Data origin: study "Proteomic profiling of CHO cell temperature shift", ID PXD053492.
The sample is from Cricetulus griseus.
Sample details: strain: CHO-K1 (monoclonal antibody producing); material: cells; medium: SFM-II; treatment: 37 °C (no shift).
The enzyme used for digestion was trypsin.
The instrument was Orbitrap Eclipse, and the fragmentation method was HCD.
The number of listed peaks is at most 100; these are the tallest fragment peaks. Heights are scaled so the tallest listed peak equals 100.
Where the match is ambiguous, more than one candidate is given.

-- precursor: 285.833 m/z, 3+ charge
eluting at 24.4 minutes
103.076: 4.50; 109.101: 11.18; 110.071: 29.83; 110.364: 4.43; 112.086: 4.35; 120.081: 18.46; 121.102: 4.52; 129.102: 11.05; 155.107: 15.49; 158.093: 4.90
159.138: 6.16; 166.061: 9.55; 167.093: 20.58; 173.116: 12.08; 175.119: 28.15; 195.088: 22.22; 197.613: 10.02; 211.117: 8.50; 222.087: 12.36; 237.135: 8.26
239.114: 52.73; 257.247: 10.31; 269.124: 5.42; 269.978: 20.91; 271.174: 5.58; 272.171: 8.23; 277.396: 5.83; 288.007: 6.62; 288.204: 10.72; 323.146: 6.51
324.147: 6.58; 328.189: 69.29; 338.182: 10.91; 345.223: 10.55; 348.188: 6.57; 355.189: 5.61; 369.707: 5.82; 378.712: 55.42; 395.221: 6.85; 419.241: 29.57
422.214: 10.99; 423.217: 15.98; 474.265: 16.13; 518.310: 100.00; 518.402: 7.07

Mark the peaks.
518.310 y4; 328.189 y5^2+; 378.712 y6^2+; 239.114 TH internal; 110.071 H immonium; 419.241 y3; 175.119 y1; 338.182 b3; 288.204 y2; 211.117 TH-28 internal; 237.135 HV internal; 369.707 y6-18^2+; 271.174 y2-17; 158.093 y1-17; 112.086 R-17 immonium

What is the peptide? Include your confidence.
VTHVMIR
Match probability: 99%